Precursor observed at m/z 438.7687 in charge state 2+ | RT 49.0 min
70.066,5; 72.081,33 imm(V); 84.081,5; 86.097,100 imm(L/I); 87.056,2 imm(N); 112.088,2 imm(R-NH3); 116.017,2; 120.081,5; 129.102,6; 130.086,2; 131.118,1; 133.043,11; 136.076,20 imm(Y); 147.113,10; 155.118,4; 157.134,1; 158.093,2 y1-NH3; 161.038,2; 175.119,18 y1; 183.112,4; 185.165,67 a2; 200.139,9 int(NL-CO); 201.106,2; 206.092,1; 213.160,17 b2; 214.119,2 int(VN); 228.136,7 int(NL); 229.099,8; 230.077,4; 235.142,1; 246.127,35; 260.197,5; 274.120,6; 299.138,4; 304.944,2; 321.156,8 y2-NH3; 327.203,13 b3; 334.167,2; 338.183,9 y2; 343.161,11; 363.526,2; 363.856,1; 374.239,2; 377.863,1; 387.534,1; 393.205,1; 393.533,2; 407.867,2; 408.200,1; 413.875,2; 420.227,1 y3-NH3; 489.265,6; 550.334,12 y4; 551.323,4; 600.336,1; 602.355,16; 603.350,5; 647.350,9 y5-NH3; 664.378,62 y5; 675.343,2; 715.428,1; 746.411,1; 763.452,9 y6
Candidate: LVNLVYR
Chance of being right: 99%
Modified residues: none | Observed mass: 875.523 Da | Residues whose order the peaks leave open: L4-V5

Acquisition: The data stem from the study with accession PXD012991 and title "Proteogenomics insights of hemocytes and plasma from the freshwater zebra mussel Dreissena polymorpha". organism=Dreissena polymorpha. The digesting enzyme was trypsin. Spectra were acquired on Q Exactive.